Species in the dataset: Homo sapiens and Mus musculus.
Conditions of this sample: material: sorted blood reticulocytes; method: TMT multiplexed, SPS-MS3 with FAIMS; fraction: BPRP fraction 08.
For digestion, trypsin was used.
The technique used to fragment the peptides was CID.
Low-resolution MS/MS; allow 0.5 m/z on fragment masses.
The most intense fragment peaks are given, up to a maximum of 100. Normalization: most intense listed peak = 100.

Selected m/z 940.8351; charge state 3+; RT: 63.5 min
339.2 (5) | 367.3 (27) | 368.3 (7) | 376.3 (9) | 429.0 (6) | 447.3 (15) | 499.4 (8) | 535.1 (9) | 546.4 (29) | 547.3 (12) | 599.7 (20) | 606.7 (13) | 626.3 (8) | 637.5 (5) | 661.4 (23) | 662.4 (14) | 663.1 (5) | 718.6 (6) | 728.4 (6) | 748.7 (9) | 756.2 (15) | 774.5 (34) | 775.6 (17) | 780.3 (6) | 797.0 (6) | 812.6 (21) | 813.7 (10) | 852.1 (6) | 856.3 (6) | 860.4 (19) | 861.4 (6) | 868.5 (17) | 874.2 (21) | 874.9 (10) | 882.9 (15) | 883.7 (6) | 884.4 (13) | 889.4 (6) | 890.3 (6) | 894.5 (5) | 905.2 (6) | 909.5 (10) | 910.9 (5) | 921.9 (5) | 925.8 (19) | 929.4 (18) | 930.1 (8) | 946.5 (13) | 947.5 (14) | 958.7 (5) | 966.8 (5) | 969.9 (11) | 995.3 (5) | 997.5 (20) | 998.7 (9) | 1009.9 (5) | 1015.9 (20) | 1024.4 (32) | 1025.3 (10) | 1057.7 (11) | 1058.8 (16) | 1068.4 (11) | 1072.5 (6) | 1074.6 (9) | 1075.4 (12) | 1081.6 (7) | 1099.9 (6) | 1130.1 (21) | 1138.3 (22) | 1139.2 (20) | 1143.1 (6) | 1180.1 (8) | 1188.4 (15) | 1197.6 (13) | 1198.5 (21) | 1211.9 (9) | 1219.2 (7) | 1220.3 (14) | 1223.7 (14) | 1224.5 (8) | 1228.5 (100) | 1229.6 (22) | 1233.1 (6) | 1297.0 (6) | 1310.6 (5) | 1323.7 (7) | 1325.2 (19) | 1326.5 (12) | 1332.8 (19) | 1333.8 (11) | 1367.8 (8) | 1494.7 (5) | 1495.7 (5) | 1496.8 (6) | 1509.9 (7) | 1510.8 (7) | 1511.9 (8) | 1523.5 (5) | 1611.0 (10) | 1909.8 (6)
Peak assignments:
y1 +K(tmt) 376.3
y2 +A 447.3
y3 +V 546.4
y4 +D 661.4
y5 +I 774.5
y6 +D 889.4
y7 +G 946.5
y8 +Q 1074.6
y12²⁺ 756.2
y13²⁺ +I 812.6
b1 +(tmt)-H 367.3
b5 884.4
b6 +I 997.5
b6²⁺ 499.4
b7²⁺ +A 535.1
b8 +E 1197.6
b9 +I 1310.6
b10 +G 1367.8
b11²⁺ +Q 748.7
b13²⁺ +NH 874.2
b15²⁺ +QG 966.8
b16²⁺ +D 1024.4
b18²⁺ +ID 1138.3
a1 339.2
b1 iso1 368.3
y3 iso1 547.3
y5 iso1 775.6
b6 iso1 998.7
Leading candidate: (tmt)-HPC(cam)FIIAEIGQNHQGDIDVAK(tmt), low or (tmt)-HPC(cam)FIIAEIGQNHQGDLDVAK(tmt), low
Mass alone cannot separate the I and L versions.